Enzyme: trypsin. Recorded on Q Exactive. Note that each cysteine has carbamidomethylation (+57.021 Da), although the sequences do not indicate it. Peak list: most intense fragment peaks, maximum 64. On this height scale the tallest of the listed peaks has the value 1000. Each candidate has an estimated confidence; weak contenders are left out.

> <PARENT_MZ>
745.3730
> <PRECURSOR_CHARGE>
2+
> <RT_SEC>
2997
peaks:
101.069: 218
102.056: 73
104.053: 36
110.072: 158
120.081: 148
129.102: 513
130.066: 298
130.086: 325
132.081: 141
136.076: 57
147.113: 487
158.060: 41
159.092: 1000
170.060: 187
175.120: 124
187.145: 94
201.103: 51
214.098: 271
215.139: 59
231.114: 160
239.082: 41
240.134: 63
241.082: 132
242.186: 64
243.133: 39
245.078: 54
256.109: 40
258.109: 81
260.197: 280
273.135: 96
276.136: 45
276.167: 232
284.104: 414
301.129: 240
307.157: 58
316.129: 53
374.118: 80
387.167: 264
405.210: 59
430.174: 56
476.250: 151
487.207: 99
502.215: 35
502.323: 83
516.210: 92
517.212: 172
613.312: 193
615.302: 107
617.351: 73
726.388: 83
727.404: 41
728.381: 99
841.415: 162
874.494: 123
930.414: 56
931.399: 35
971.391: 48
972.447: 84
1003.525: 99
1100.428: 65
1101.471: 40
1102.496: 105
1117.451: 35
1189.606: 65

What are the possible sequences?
{"WNWEKEDEILK": "confident"}

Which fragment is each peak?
{"102.06": "Imm-E", "129.10": "y1-H2O", "130.09": "y1-NH3", "147.11": "y1", "159.09": "Imm-W", "215.14": "internal EI-CO", "242.19": "y2-H2O", "243.13": "internal EI", "245.08": "internal ED", "260.20": "y2", "273.14": "a2", "284.10": "b2-NH3", "301.13": "b2", "316.13": "internal WE", "374.12": "internal EDE", "430.17": "internal NWE", "487.21": "b3", "502.22": "internal EKED", "502.32": "y4", "617.35": "y5", "728.38": "y6-H2O", "874.49": "y7", "971.39": "b7-NH3", "1003.53": "y8", "1100.43": "b8-NH3", "1117.45": "b8", "1189.61": "y9"}

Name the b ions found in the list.
b2, b3 and b8.

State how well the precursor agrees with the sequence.
We calculate m/z 745.3697, so the error is +4.4 ppm.